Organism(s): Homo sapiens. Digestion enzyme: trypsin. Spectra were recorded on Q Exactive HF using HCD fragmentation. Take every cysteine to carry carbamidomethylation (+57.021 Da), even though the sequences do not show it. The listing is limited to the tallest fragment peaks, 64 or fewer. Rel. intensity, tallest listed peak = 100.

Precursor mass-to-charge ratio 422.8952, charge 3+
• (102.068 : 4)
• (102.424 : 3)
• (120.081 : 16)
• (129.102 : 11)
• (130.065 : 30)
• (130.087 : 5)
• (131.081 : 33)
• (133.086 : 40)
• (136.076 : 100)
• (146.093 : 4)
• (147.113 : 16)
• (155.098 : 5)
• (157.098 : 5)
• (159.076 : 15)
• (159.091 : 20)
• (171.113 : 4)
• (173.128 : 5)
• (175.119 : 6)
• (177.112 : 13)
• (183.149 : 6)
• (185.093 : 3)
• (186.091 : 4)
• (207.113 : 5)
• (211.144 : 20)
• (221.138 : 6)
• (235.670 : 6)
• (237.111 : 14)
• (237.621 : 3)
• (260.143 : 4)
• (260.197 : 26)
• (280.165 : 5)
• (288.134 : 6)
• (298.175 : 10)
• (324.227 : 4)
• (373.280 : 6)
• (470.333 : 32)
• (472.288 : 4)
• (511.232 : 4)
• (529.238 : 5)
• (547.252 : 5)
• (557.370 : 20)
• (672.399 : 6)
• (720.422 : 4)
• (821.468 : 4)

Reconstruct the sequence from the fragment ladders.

A precursor at m/z 422.8952 with charge 3+ means a neutral mass of 1265.664 Da.

y-ion ladder, read starting at the C-terminus, from H2O plus a proton (19.018):
y1 147.113: +128.095 = K
y2 260.197: +113.084 = L/I
y3 373.280: +113.083 = L/I
y4 470.333: +97.053 = P
y5 557.370: +87.037 = S
y6 720.422: +163.052 = Y
y7 821.468: +101.046 = T
The whole peptide (MH+) lies 445.20 above the last y ion, matching an open gap

From a start of one proton (1.007), the b ions read from the N-terminal end:
b2 159.076: +158.069 = a gap consistent with A + S, or G + T
b(n) 547.252: +388.176 = an open gap

b 159.076 plus y 821.468 differs from the neutral mass plus two protons by 287.13 = a gap consistent with M + R, or T + W

Sequence with mass gaps: [158.069 Da][287.13 Da]TYSPLLK. Leu and Ile weigh the same, so both are written L.

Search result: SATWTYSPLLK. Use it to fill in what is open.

Gap 158.069 -> SA (158.069)
Gap 287.13 -> TW (287.127)
Calculated mass 1265.666 Da; observed 1265.664 Da.

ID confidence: very strong, 99%
Explained peaks:
129.102,y1-H2O
130.087,y1-NH3
131.081,a2
136.076,imm. Y
147.113,y1
157.098,internal SP-CO
159.076,b2
159.091,imm. W
183.149,internal PL-CO
185.093,internal SP
211.144,internal PL
235.670,y4^2+
260.197,y2
280.165,internal SPL-H2O
288.134,internal TW
298.175,internal SPL
324.227,internal PLL
373.280,y3
470.333,y4
529.238,b5-H2O
547.252,b5
557.370,y5
720.422,y6
821.468,y7